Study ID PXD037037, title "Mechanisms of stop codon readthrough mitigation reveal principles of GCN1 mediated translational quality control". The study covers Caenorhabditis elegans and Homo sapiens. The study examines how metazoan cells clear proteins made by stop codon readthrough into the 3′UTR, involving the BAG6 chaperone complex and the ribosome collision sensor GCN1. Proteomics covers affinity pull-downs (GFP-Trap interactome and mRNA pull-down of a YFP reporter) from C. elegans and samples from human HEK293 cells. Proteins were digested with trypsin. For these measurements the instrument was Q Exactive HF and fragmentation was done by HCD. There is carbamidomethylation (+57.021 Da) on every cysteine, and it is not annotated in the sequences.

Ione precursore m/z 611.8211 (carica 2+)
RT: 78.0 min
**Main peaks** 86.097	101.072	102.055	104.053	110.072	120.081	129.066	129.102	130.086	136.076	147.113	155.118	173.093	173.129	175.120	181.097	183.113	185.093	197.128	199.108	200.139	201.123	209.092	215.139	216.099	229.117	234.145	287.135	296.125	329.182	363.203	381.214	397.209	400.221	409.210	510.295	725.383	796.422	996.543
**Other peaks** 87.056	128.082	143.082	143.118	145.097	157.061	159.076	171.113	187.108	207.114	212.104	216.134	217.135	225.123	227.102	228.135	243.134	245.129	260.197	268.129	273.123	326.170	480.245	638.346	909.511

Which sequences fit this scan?
EPSIASQLYSK
Assignment confidence: 99%

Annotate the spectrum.
L/I immonium 86.097, Q immonium 101.072, a(1) 102.055, y(1)-H2O 129.102, y(1)-NH3 130.086, Y immonium 136.076, y(1) 147.113, internal AS 159.076, internal SI-CO 173.129, internal SI-H2O 183.113, internal PS 185.093, a(2) 199.108, internal SI 201.123, b(2)-H2O 209.092, internal SQ 216.099, y(2)-H2O 216.134, b(2) 227.102, y(2) 234.145, internal ASQ 287.135, b(3)-H2O 296.125, internal SQL 329.182, y(3) 397.209, internal IASQ 400.221, b(4)-H2O 409.210, b(5)-H2O 480.245, y(4) 510.295, y(5) 638.346, y(6) 725.383, y(7) 796.422, y(8) 909.511, y(9) 996.543

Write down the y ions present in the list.
y1, y2, y3, y4, y5, y6, y7, y8 and y9.